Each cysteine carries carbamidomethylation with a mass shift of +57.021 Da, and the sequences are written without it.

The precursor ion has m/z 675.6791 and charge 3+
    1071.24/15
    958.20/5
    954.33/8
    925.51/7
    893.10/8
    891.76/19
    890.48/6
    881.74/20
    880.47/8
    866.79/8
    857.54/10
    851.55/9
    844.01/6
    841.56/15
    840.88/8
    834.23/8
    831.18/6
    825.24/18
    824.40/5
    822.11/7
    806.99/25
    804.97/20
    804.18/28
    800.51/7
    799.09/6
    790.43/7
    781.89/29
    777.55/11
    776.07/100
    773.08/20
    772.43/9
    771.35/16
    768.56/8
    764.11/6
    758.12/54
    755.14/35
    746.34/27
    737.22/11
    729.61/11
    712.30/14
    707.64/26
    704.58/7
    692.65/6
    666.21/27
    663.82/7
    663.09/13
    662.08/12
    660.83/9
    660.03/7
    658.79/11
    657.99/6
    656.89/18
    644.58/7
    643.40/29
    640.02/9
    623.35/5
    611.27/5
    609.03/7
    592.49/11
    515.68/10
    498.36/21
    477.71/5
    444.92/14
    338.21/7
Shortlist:
#1 EYAVAGNGPVLIETICYR	confident, 99%
Modified residues: only the fixed ones
Chemical formula: C90H141N23O28S
Theoretical neutral mass: 2024.0037 Da
Backbone bonds with an ion: 9 of 17
Protein's organism: Trichococcus patagoniensis
Measured neutral mass: 2024.015 Da
Order not fixed by the main ion series: E1-V4, G6-N7, G8-L11, Y17-R18
Peak labels: 338.21: y2+, 498.36: y3+, 611.27: y4+, 660.83: y11++, 712.30: y5+, 746.34: y13++, 781.89: y14++, 824.40: y6-NH3+, 841.56: y6+, 954.33: y7+

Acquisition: Species: Trichococcus patagoniensis. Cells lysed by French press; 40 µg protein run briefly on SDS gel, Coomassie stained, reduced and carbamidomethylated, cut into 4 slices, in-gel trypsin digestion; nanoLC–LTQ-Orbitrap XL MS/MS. Sample conditions: strain: DSM 18806T; material: cells; treatment: growth at 30 °C; extract: French press lysate, in-gel tryptic digest; fraction: gel slice c. Proteins were proteolysed with trypsin. Fragmentation = CID. Expect fragment mass errors of up to 0.5 m/z.